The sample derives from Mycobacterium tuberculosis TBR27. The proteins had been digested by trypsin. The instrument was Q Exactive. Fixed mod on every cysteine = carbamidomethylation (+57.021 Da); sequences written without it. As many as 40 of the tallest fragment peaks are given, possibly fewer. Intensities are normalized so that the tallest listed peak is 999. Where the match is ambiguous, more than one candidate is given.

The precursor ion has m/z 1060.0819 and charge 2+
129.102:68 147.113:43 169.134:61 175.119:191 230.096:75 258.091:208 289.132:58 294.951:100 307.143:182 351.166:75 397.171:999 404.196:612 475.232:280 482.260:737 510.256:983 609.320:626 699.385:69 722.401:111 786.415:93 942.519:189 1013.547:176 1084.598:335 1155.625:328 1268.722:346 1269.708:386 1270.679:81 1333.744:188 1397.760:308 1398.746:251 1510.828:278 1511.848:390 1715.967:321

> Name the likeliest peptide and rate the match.
(-17.03)-QLGDIVLELAAARPTIAPCK, near certain

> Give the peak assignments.
129.102 -> y1-18, 147.113 -> y1, 230.096 -> int. PC-28, 258.091 -> int. PC, 289.132 -> y2-18, 307.143 -> y2, 397.171 -> b4, 404.196 -> y3, 475.232 -> y4, 482.260 -> a5, 510.256 -> b5, 609.320 -> b6, 699.385 -> y13^2+, 722.401 -> b7, 786.415 -> y7, 942.519 -> y8, 1013.547 -> y9, 1084.598 -> y10, 1155.625 -> y11, 1268.722 -> y12, 1269.708 -> y12 iso1, 1333.744 -> b13, 1397.760 -> y13, 1398.746 -> y13 iso1, 1510.828 -> y14, 1511.848 -> y14 iso1, 1715.967 -> b17